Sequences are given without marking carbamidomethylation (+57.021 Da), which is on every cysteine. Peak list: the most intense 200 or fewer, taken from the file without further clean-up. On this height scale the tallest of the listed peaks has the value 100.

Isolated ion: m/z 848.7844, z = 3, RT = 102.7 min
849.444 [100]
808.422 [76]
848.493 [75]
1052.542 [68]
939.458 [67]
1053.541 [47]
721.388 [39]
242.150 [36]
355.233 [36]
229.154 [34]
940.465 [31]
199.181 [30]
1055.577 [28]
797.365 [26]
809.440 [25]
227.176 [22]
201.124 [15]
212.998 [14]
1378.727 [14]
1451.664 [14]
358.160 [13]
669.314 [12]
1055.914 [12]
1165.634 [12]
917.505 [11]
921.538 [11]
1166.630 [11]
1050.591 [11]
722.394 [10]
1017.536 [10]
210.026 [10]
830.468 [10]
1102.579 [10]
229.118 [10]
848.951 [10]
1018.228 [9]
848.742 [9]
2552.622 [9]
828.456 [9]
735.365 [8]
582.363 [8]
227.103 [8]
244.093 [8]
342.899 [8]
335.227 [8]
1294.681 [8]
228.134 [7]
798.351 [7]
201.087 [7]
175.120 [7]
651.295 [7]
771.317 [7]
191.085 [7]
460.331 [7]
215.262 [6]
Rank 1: LQLLNPEIEAEQILMSPNSYIK picked at isotope +1 [0.90]
PTMs: none; Chemical formula: C114H187N27O36S; Calculated monoisotopic mass: 2542.3353 Da; Matched intensity: 50%; From protein: Nuclear pore membrane glycoprotein 210 (NUP210, Q8TEM1); Organism: Homo sapiens; Order not fixed by the main ion series: L1-Q2, L4-N5, P6-I8, A10-Q12, P17-K22
Fragment ions: int LL-CO at 199.181; int EA at 201.087; int PE at 227.103; int LL at 227.176; int LN at 228.134; b(2) at 242.150; b(3) at 355.233; b(5) at 582.363; y(6) at 721.388; y(6) M+1 at 722.394; y(7) at 808.422; b(8) at 921.538; y(8) at 939.458; y(8) M+1 at 940.465; b(9) at 1050.591; y(9) at 1052.542; y(9) M+1 at 1053.541; y(10) at 1165.634; y(10) M+1 at 1166.630; b(12) at 1378.727

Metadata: Species: Homo sapiens. The sample: material: lung tissue; clinical group: lung adenocarcinoma tumor; method: nanoLC-MS/MS, Q Exactive Plus, data-dependent, label-free. Digestion protease: trypsin. Fragmentation by HCD.